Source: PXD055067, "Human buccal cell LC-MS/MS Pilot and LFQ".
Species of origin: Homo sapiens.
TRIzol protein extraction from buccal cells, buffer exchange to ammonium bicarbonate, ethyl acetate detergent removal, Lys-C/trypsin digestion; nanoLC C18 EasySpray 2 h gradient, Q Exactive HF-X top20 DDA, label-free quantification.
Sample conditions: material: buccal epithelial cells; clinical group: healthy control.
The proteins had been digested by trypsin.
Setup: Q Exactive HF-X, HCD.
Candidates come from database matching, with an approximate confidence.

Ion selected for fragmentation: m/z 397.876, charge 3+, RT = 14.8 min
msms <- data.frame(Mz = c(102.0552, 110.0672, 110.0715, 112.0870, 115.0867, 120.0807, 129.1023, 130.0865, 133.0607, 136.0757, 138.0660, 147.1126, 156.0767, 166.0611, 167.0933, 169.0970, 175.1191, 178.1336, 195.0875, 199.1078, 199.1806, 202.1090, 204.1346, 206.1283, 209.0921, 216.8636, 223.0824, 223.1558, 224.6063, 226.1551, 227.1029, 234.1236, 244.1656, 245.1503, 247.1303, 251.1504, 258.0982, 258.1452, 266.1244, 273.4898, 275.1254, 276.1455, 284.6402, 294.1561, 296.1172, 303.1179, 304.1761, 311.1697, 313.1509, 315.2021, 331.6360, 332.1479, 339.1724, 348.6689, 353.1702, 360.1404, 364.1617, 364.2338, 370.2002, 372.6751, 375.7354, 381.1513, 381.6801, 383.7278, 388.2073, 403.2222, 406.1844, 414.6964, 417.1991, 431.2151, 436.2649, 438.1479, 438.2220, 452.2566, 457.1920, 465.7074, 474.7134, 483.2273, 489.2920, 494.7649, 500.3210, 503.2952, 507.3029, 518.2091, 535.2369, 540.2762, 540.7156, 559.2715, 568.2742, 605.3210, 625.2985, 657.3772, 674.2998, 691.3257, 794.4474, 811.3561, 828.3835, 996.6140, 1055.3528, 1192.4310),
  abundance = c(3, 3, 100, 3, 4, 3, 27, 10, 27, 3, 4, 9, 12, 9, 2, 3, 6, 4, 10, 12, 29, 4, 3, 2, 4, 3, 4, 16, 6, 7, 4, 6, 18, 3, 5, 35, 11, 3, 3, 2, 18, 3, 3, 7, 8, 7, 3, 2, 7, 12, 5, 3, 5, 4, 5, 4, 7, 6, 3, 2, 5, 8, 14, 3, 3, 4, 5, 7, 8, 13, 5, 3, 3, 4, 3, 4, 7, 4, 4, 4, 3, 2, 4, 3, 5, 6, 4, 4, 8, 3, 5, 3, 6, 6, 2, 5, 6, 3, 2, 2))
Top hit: LIHHGVHHGAN, probability 99%
Modified residues: none | Calculated monoisotopic mass: 1190.6057 Da | Share of listed intensity explained: 41% | Cleavages seen: 7 of 10 | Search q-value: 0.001 | Neutral mass: 1190.606 Da
Peak assignments:
133.0607 → y1
535.2369 → y5
691.3257 → y7
828.3835 → y8
414.6964 → y8^2
483.2273 → y9^2
364.2338 → b3
251.1504 → b4^2
657.3772 → b6
794.4474 → b7
494.7649 → b9^2
381.1513 → y4-17
518.2091 → y5-17
674.2998 → y7-17
811.3561 → y8-17
406.1844 → y8-17^2
474.7134 → y9-17^2
199.1806 → a2
266.1244 → int(HGA)
294.1561 → int(HGV)
332.1479 → int(HHG)
388.2073 → int(IHH)
431.2151 → int(HHGV)
110.0715 → imm. H